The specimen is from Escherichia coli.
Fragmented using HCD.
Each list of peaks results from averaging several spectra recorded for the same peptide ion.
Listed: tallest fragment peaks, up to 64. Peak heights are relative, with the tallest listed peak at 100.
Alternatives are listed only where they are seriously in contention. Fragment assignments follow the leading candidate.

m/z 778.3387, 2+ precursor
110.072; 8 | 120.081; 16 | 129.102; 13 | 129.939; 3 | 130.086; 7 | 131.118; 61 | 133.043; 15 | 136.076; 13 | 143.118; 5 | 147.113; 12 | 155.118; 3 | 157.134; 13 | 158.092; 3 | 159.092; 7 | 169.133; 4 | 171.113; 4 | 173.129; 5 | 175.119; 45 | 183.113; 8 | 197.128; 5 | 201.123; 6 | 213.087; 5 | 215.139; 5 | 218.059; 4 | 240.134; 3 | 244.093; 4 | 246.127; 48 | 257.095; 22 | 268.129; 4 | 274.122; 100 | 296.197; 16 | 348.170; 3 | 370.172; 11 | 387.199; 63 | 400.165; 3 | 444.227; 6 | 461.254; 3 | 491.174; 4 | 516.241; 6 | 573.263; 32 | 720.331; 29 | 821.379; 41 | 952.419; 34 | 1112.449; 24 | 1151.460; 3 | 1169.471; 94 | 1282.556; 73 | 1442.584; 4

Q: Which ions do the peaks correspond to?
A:
  175.12 y1
  516.24 y4
  573.26 y5
  720.33 y6
  821.38 y7
  952.42 y8
  1112.45 y9
  1282.56 y11
  1442.58 y12
  274.12 b2
  444.23 b4
  1169.47 b10
  158.09 y1-NH3
  370.17 y3-NH3
  1151.46 b10-H2O
  246.13 a2
  143.12 internal LG-CO
  171.11 internal LG
  213.09 internal PD
  218.06 internal GC[Carbamidomethyl]
  491.17 internal C[Carbamidomethyl]LGC[Carbamidomethyl]
  120.08 imm(F)
  133.04 imm(C(cam))

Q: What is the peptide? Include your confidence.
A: LC[Carbamidomethyl]LGC[Carbamidomethyl]MTFGEPDR, secure

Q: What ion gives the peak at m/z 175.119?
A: The peak at m/z 175.119 is assigned to y1, which represents the last residue (R), charge 1+.